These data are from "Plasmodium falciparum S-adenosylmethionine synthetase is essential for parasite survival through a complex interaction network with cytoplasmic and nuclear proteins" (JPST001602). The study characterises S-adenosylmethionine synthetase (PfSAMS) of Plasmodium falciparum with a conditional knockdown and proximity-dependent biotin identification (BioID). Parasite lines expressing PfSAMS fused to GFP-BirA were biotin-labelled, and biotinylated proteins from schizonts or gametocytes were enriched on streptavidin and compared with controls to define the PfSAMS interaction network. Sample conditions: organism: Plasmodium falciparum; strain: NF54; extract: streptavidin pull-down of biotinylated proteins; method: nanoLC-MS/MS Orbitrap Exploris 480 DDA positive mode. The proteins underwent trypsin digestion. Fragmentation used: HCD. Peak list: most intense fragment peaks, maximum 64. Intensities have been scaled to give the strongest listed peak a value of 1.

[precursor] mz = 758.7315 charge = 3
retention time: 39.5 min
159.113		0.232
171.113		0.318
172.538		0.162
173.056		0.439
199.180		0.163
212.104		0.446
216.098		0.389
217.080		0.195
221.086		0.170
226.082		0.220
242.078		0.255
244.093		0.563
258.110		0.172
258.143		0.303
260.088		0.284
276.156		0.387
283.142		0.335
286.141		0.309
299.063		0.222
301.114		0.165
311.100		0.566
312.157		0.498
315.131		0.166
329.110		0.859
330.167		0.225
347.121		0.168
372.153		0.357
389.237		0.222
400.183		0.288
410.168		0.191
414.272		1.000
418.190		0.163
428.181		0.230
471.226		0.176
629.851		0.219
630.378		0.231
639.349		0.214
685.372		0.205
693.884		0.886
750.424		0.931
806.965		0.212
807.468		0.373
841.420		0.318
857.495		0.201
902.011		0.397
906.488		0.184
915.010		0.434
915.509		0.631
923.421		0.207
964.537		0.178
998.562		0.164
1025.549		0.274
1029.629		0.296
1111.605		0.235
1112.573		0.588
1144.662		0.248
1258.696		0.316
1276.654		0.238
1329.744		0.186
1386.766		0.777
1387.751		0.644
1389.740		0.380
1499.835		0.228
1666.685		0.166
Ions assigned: {"y2": 276.16, "y3": 389.24, "y5": 630.38, "y9": 1029.63, "y10": 1144.66, "y11": 1258.70, "y11^2+": 629.85, "y12": 1329.74, "y13": 1386.77, "y13^2+": 693.88, "y14": 1499.84, "y14^2+": 750.42, "y15^2+": 806.97, "y16^2+": 857.50, "y17^2+": 915.01, "y18^2+": 964.54, "b2": 173.06, "b3": 260.09, "b4": 347.12, "y2-H2O": 258.14, "y13-NH3^2+": 685.37, "y17-NH3^2+": 906.49, "b3-H2O": 242.08, "b4-H2O": 329.11, "b5-H2O": 428.18, "internal LG": 171.11, "internal DT": 217.08, "internal AND": 301.11, "internal DTL-H2O": 312.16, "internal DTL": 330.17, "y15^2+ 13C": 807.47, "y17^2+ 13C": 915.51}
Best hit: N(+0.98)GSSVDTLLGANDSALKQLIEK, 0.98
Matched intensity: 53% | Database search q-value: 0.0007